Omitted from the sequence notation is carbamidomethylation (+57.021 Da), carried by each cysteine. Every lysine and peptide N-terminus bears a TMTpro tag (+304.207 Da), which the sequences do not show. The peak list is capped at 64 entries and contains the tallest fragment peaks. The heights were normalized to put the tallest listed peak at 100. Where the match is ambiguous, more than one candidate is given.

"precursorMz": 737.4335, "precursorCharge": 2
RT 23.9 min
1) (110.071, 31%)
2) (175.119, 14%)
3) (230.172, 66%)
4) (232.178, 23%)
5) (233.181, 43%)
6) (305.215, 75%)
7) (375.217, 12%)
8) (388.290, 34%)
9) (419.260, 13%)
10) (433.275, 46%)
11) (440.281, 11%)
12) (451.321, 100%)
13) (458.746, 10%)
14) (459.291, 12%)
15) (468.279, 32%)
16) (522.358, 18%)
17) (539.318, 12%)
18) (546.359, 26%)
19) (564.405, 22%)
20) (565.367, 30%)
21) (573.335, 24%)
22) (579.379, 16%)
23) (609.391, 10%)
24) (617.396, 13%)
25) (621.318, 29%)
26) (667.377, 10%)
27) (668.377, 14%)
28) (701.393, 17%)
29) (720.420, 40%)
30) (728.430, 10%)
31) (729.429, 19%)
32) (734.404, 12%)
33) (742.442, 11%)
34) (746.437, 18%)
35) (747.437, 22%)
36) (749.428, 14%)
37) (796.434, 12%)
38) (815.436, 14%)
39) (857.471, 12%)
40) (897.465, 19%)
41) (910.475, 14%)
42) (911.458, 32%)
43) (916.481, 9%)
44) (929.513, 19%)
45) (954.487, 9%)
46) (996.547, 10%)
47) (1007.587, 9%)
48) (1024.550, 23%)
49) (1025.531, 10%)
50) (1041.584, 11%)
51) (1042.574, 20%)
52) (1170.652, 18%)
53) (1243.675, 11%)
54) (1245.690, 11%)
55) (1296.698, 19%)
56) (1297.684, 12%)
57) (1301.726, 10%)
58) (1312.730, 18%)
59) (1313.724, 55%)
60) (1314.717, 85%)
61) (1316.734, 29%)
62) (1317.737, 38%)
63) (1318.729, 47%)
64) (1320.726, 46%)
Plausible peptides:
#1 QIAEYNK (99%)
Modified residues: only the fixed ones
Formula: C54[13C]14H110N12[15N]4O19
Theoretical neutral mass: 1472.8484 Da
Precursor mass error: +2.7 ppm
Bonds covered: 6 of 6
Species: Homo sapiens
Precursor neutral mass: 1472.852 Da
Matched peaks: 305.215 (intact tag), 433.275 (b1), 451.321 (y1), 546.359 (b2), 565.367 (y2), 617.396 (b3), 728.430 (y3), 746.437 (b4), 857.471 (y4), 1041.584 (y6)
Looks chimeric with: NSDLYGAK [z=2] - 522.358 (y2), 579.379 (y3), 621.318 (b3), 734.404 (b4), 742.442 (y4), 897.465 (b5), 954.487 (b6), 1025.531 (b7)

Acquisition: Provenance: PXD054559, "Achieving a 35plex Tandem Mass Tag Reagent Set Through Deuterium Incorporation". Sample from Homo sapiens. Sample conditions: material: cells. The peptides result from digestion with trypsin. Frag. method: HCD.